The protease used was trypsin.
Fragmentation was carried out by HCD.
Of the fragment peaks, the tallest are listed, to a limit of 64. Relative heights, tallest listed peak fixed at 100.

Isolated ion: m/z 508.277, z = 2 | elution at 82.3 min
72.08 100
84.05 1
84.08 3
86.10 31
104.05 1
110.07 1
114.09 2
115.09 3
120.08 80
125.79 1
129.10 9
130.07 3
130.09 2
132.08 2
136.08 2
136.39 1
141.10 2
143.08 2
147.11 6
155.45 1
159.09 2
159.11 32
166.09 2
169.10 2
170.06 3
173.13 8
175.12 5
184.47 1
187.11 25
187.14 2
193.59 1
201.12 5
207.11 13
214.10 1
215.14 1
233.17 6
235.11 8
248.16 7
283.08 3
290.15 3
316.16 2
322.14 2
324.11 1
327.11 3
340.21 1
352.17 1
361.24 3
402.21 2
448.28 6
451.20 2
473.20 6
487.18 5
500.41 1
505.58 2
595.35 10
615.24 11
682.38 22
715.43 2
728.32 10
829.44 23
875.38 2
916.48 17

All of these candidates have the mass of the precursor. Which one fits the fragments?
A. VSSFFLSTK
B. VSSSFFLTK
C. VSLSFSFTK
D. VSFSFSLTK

Choice D (VSFSFSLTK). Matches among the b and y ions: 7 for A, 6 for B, 5 for C and 9 for D.

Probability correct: 99%
Interpreted peaks: 147.11: y(1); 248.16: y(2); 361.24: y(3); 448.28: y(4); 595.35: y(5); 682.38: y(6); 829.44: y(7); 916.48: y(8); 187.11: b(2); 129.10: y(1)-H2O; 130.09: y(1)-NH3; 169.10: b(2)-H2O; 316.16: b(3)-H2O; 159.11: a(2); 173.13: internal SL-CO; 187.14: internal LT-CO; 201.12: internal SL; 207.11: internal SF-CO; 215.14: internal LT; 235.11: internal SF; 322.14: internal SFS; 72.08: immonium V; 84.08: immonium K-NH3; 86.10: immonium L/I; 120.08: immonium F